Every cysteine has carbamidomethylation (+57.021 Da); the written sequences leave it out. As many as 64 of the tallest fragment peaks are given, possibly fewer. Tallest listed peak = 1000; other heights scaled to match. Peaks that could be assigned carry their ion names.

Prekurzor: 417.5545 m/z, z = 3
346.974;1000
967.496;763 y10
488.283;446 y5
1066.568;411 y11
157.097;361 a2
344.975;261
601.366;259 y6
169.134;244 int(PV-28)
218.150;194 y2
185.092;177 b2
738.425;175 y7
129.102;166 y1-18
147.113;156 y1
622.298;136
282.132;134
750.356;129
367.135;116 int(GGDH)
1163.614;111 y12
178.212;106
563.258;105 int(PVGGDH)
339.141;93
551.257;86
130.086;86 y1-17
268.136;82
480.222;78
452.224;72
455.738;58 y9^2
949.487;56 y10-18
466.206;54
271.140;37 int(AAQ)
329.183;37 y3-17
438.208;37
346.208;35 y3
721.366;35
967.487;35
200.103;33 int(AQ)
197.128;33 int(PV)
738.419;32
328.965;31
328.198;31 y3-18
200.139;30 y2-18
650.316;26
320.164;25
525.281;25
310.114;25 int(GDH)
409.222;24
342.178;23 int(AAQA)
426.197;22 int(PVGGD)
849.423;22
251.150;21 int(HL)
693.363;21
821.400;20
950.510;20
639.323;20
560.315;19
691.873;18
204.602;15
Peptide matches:
1) SPVGGDHLAAQAK, probability 99%
Calculated mass: 1249.6415 Da
Error: +0.1 ppm
Cleavages seen: 10 of 12
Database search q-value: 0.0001
From protein: Actin-like protein 6A isoform X1 (LOC113499955, A0A7E5W841)
Location: 204-216
Taxon: Trichoplusia ni
Observed mass: 1249.642 Da

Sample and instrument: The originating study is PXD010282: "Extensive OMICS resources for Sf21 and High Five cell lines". Species in the dataset: Spodoptera frugiperda and Trichoplusia ni. Sample conditions: strain: High Five; material: cells; extract: tryptic peptides, high pH reversed-phase prefractionated; method: MaxQuant Andromeda peak list, HCD FTMS. Digested with trypsin. Fragment m/z values are singly charged equivalents where a charge could be assigned, and as recorded otherwise.